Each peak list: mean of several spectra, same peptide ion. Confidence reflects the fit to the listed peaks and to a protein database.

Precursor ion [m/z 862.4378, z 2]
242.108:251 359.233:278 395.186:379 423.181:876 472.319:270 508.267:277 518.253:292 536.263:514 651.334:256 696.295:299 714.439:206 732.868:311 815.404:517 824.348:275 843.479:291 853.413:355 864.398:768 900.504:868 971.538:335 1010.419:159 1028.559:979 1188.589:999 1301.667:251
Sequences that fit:
- TSAYIC[Carbamidomethyl]GAGEELLALR - 99%
Formula: C74H122N20O25S; Matched intensity: 87%; Cleavages seen: 10 of 15; Protein: Zeta-carotene desaturase, chloroplastic/chromoplastic (ZDS1, Q9ZTP4); Location: 534-549; Order not fixed by the main ion series: T1-A3, E11-L12, A14-R16
Fragment ions:
| m/z | ion |
|---|---|
| 242.108 | b3-H2O+ |
| 359.233 | y3+ |
| 395.186 | a4+ |
| 423.181 | b4+ |
| 472.319 | y4+ |
| 508.267 | a5+ |
| 518.253 | b5-H2O+ |
| 536.263 | b5+ |
| 651.334 | y12++ |
| 696.295 | b6+ |
| 714.439 | y6+ |
| 732.868 | y13++ |
| 824.348 | b8+ |
| 843.479 | y7+ |
| 853.413 | parent-H2O++ |
| 900.504 | y8+ |
| 971.538 | y9+ |
| 1010.419 | b10+ |
| 1028.559 | y10+ |
| 1188.589 | y11+ |
| 1301.667 | y12+ |

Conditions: The sample originates from Zea mays. MS2 fragmentation method: CID.